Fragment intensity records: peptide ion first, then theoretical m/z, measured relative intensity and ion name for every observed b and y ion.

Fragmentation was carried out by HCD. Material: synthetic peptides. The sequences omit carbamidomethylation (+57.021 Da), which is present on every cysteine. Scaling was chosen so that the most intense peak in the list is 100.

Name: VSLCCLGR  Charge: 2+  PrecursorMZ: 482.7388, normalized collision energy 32
665.29|100 "y5";865.40|78 "y7";778.37|65 "y6"
505.26|47 "y4";187.11|25 "b2";333.15|19 "y5++"
389.69|17 "y6++";232.14|12 "y2";345.22|9 "y3"
175.12|5 "y1";433.20|5 "y7++"

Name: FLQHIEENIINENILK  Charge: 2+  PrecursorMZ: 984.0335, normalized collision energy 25
789.93|100 "y13++";1328.71|94 "y11";639.36|70 "b5"
1441.79|53 "y12";853.96|51 "y14++";854.44|44 "b14++"
526.28|40 "b4";1124.57|33 "b9";1237.66|32 "b10"
730.41|28 "y6";843.49|27 "y7";1199.66|27 "y10"
260.20|24 "y2";768.40|24 "b6";1578.85|20 "y13"
897.45|19 "b7";1070.62|19 "y9";797.90|18 "b13++"
1707.87|18 "b14";487.32|16 "y4";1480.74|15 "b12"
740.88|14 "b12++";1011.49|13 "b8";389.22|12 "b3"
910.50|12 "y15++";910.98|12 "b15++";956.58|10 "y8"
1594.79|10 "b13";147.11|9 "y1";616.37|8 "y5"
1351.70|7 "b11";261.16|6 "b2";373.28|6 "y3"
1820.95|6 "b15";676.35|5 "b11++";562.79|2 "b9++"

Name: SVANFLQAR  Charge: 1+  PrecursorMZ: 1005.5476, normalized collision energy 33
175.12|100 "y1";519.26|62 "b5";372.19|37 "b4"
187.11|31 "b2";246.16|23 "y2";632.34|19 "b6"
258.14|16 "b3";487.30|16 "y4";634.37|15 "y5"
374.21|13 "y3";831.44|11 "b8";819.45|9 "y7"

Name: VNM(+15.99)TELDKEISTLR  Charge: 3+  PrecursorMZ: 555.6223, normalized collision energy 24
726.37|100 "y12++";783.40|85 "y13++";476.28|57 "y4"
652.86|47 "y11++";214.12|21 "b2";589.37|18 "y5"
602.33|16 "y10++";538.75|13 "b9++";537.81|10 "y9++"
718.41|9 "y6";361.15|8 "b3";423.76|8 "y7++"
481.27|7 "y8++";1076.49|7 "b9";389.25|6 "y3"
175.12|5 "y1";595.29|5 "b10++";295.19|3 "y5++"
591.24|3 "b5";819.36|3 "b7";238.65|2 "y4++"
288.20|2 "y2";462.20|2 "b4";846.50|2 "y7"
1074.62|2 "y9";704.33|1 "b6";961.53|1 "y8"

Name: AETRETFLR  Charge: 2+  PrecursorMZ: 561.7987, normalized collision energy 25
461.76|100 "y7++";175.12|14 "y1";948.48|11 "b8"
536.32|4 "y4";587.28|4 "b5";835.39|4 "b7"
201.09|3 "b2";665.36|3 "y5";458.24|2 "b4"

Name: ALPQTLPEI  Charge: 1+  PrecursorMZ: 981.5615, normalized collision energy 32
358.20|100 "y3";511.29|75 "b5";624.37|34 "b6"
797.44|34 "y7";471.28|21 "y4";410.24|6 "b4"
185.13|4 "b2";261.14|4 "y2"

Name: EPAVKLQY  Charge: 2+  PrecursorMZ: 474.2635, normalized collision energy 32
182.08|100 "y1";551.32|64 "y4";721.42|42 "y6"
650.39|19 "y5";409.74|16 "y7++";310.14|15 "y2"
423.22|7 "y3"